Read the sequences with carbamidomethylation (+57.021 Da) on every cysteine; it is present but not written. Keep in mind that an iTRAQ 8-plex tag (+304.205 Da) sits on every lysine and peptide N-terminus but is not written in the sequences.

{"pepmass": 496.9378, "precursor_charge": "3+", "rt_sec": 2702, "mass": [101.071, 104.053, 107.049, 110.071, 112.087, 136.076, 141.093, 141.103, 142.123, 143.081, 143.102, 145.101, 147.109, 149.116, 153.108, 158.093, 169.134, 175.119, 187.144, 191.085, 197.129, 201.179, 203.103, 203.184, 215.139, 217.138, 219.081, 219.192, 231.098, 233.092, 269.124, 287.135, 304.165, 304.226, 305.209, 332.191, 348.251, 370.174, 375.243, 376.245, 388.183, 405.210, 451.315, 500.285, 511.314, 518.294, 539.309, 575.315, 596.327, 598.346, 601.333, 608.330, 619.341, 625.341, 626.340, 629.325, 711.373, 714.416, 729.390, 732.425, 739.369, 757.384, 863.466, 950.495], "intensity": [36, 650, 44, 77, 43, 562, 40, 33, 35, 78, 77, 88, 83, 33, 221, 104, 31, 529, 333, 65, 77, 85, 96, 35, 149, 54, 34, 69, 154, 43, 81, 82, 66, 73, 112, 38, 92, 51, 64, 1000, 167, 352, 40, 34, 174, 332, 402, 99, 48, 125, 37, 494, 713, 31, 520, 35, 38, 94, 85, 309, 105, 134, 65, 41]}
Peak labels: 175.119 is y1 +R, 304.165 is y2 +E, 405.210 is y3 +T, 518.294 is y4 +I, 619.341 is y5 +T, 732.425 is y6 +L, 863.466 is y7 +M, 950.495 is y8 +S, 376.245 is b1 +A, 539.309 is b2 +Y, 626.340 is b3 +S, 757.384 is b4 +M, 158.093 is y1-NH3, 287.135 is y2-NH3, 388.183 is y3-NH3, 500.285 is y4-H2O, 601.333 is y5-H2O, 714.416 is y6-H2O, 608.330 is b3-H2O, 739.369 is b4-H2O, 348.251 is a1, 511.314 is a2, 598.346 is a3, 729.390 is a4, 187.144 is LT-CO internal, 191.085 is SM-CO internal, 197.129 is LT-H2O internal, 203.103 is TE-CO internal, 215.139 is LT internal, 219.081 is SM internal, 231.098 is TE internal, 104.053 is immonium M, 112.087 is immonium R-NH3, 136.076 is immonium Y
Candidates:
1) AYSMLTITER (almost certain, 99%)
Mods: only the fixed ones
Elemental formula: C58[13C]7H109N16[15N]O20S
Matched intensity: 81%

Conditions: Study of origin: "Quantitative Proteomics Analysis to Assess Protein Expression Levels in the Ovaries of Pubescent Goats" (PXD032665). The material is from Capra hircus. Recorded for this sample: strain: Anhui white goat; material: ovary; itraq mix: prepubertal and pubertal ovaries. The digest was prepared with trypsin. Spectra from Q Exactive HF.